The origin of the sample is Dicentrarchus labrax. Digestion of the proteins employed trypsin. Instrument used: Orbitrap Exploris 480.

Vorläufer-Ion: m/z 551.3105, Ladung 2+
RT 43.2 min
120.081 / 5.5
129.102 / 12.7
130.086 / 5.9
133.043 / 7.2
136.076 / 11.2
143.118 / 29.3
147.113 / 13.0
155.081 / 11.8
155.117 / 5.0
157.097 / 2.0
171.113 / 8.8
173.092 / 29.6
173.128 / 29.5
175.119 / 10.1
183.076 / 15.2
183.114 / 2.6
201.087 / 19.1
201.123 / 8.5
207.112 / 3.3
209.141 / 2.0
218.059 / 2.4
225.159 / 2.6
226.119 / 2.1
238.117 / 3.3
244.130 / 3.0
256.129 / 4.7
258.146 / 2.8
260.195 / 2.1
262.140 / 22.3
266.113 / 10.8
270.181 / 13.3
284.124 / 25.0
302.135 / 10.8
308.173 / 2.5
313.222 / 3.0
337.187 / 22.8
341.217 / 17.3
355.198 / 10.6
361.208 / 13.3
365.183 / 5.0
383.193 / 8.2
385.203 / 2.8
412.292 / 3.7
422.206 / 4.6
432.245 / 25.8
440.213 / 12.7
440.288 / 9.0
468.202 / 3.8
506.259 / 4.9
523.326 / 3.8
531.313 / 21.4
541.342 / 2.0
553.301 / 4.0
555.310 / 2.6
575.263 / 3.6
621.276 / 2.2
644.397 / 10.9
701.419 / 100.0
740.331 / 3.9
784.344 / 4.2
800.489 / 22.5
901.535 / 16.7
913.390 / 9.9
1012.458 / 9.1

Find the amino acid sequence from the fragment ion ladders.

The neutral mass of the precursor (m/z 551.3105, 2+) is 1100.606 Da.

y series, read from the C-terminus, starting from water plus a proton (19.018):
y1 147.113: +128.095 = K
y2 262.140: +115.027 = D
y3 361.208: +99.068 = V
y4 432.245: +71.037 = A
y5 531.313: +99.068 = V
y6 644.397: +113.084 = L/I
y7 701.419: +57.022 = G
y8 800.489: +99.070 = V
y9 901.535: +101.046 = T
End of the y ladder to MH+: 200.08 = maybe A + E; order not shown

b ions: N-terminus first, starting mass one proton (1.007):
b2 201.087: +200.080 = maybe A + E; order not shown
b3 302.135: +101.048 = T

What the steps support is [gap 200.080]TVGLVAVDK; they leave the rest open. L = Leu or Ile.

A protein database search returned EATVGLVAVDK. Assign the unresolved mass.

200.080 Da is EA, whose residues add up to 200.080.
The whole peptide comes to 1100.608 Da, against 1100.606 measured.

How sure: very high
Ion assignments: 129.102 (y1-H2O), 130.086 (y1-NH3), 143.118 (int. GL-CO), 147.113 (y1), 157.097 (int. VG), 171.113 (int. GL), 173.092 (a2), 173.128 (int. TV-CO), 183.076 (b2-H2O), 183.114 (int. TV-H2O), 201.087 (b2), 201.123 (int. TV), 244.130 (y2-H2O), 258.146 (int. TVG), 262.140 (y2), 270.181 (int. VGL), 284.124 (b3-H2O), 302.135 (b3), 341.217 (int. GLVA), 361.208 (y3), 383.193 (b4-H2O), 432.245 (y4), 440.213 (b5-H2O), 531.313 (y5), 553.301 (b6-H2O), 644.397 (y6), 701.419 (y7), 800.489 (y8), 901.535 (y9)